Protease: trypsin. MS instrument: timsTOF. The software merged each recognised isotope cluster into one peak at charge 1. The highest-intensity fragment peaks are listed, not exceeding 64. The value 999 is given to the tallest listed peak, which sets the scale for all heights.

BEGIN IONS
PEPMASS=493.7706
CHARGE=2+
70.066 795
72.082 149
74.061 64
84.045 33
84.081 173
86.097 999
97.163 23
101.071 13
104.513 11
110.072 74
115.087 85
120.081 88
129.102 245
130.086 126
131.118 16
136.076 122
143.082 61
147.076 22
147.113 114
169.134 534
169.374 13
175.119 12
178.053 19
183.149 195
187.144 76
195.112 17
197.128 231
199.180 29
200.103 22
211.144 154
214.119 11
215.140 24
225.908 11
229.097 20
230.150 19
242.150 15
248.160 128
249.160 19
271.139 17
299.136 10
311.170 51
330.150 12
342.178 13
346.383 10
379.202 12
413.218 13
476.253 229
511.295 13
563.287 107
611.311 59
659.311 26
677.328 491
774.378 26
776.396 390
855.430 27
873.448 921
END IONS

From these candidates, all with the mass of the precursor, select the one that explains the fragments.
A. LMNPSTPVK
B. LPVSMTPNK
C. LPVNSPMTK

LPVNSPMTK, candidate C.

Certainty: near certain, 99%
Marked peaks:
y1 +K: 147.11
y2 +T: 248.16
y3 +M: 379.20
y4 +P: 476.25
y5 +S: 563.29
y6 +N: 677.33
y7 +V: 776.40
y8 +P: 873.45
b2 +LP: 211.14
y1-18: 129.10
y1-17: 130.09
y2-18: 230.15
y6-18: 659.31
a2: 183.15
internal PV-28: 169.13
internal PV: 197.13
internal VN: 214.12
internal NSP: 299.14
internal PVN: 311.17
internal PMT: 330.15
immonium P: 70.07
immonium V: 72.08
immonium T: 74.06
immonium K-17: 84.08
immonium L/I: 86.10